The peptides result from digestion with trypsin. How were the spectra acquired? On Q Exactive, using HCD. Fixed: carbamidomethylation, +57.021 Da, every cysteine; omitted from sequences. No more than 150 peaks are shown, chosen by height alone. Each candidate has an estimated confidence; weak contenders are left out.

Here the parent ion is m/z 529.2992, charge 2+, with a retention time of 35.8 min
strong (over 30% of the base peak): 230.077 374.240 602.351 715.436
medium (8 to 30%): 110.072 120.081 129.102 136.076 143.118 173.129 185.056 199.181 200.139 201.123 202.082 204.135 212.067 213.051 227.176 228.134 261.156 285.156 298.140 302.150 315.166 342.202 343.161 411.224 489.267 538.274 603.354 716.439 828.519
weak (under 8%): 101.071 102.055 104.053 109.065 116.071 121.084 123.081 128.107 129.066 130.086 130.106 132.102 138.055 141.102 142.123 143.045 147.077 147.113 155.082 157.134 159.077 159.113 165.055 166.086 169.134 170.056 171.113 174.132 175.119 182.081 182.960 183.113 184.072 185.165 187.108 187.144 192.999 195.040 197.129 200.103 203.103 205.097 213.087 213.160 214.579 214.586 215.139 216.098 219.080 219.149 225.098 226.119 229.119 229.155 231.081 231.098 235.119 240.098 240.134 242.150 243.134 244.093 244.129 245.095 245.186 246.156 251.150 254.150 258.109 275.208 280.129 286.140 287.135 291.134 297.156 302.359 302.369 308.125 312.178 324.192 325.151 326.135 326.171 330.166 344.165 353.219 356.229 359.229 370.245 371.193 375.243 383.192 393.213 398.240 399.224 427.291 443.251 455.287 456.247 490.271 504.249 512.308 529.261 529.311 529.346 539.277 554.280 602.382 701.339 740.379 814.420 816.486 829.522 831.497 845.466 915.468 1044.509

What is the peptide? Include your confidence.
DNIIIDLGGK (prob. 99%)

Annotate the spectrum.
230.077 [b_2]; 602.351 [y_6]; 715.436 [y_7]; 374.240 [y_4]; 343.161 [b_3]; 489.267 [y_5]; 200.139 [int(NI-28)]; 201.123 [int(ID-28)]; 261.156 [y_3]; 199.181 [int(II-28)]; 716.439 [y_7 isotope]; 828.519 [y_8]; 213.051 [b_2-17]; 129.102 [y_1-18]; 603.354 [y_6 isotope]; 143.118 [int(LG-28)]; 212.067 [b_2-18]; 202.082 [a_2]; 228.134 [int(NI)]; 227.176 [int(II)]; 315.166 [a_3]; 342.202 [int(IID)]; 204.135 [y_2]; 171.113 [int(LG)]; 147.113 [y_1]; 229.119 [int(ID)]; 231.081 [b_2 isotope]; 130.086 [y_1-17]; 829.522 [y_8 isotope]; 187.108 [y_2-17]; 326.135 [b_3-17]; 399.224 [int(IDLG)]; 490.271 [y_5 isotope]; 455.287 [int(IIID)]; 456.247 [b_4]; 286.140 [int(DLG)]; 344.165 [b_3 isotope]; 325.151 [b_3-18]; 244.129 [y_3-17]; 375.243 [y_4 isotope]; 356.229 [y_4-18]; 130.106 [y_1-18 isotope]

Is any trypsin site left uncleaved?
None present.

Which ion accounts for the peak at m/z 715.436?
That peak, m/z 715.436, is y_7: the last 7 residues (IIDLGGK), charge 1+.

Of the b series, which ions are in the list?
b2, b3 and b4.

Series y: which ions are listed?
y1, y2, y3, y4, y5, y6, y7 and y8.